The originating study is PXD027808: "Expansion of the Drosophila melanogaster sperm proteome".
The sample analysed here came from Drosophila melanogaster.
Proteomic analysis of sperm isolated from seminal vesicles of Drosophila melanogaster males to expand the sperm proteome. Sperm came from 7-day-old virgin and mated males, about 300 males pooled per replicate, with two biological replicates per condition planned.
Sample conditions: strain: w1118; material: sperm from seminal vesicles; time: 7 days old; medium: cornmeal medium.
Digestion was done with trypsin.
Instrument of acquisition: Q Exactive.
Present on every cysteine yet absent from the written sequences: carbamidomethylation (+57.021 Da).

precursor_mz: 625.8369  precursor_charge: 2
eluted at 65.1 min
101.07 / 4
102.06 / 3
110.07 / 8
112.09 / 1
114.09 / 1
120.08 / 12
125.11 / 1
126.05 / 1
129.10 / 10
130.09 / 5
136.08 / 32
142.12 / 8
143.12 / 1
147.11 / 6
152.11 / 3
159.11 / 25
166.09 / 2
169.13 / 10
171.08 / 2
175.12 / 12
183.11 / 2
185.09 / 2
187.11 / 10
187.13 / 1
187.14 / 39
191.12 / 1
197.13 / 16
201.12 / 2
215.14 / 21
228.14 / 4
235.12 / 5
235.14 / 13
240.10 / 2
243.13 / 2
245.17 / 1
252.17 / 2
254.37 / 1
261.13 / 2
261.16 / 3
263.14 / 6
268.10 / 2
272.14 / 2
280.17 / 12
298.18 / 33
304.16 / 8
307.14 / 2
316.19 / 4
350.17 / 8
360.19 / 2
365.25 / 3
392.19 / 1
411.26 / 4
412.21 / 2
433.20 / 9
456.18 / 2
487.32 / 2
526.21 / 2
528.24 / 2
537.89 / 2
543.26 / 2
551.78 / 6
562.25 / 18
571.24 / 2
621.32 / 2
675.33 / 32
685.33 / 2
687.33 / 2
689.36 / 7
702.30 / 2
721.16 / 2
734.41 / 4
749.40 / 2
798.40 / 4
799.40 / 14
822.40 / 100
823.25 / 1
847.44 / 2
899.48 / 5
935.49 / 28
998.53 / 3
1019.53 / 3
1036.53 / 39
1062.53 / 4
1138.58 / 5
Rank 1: LTTIFLEEER (confidence 99%)
Molecular formula: C56H91N13O19 | Monoisotopic mass: 1249.6554 Da | Precursor error: +3.1 ppm | Share of listed intensity explained: 57% | Bond coverage: 8 of 9 | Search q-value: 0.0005 | Organism: Drosophila melanogaster | Order not shown by the fragments: L1-T2
What each peak is:
mz,ion
175.12,y1
304.16,y2
433.20,y3
562.25,y4
675.33,y5
822.40,y6
935.49,y7
1036.53,y8
215.14,b2
316.19,b3
197.13,b2-H2O
298.18,b3-H2O
411.26,b4-H2O
187.14,a2
243.13,int. LE
261.16,int. IF
102.06,immonium E
112.09,immonium R-NH3
120.08,immonium F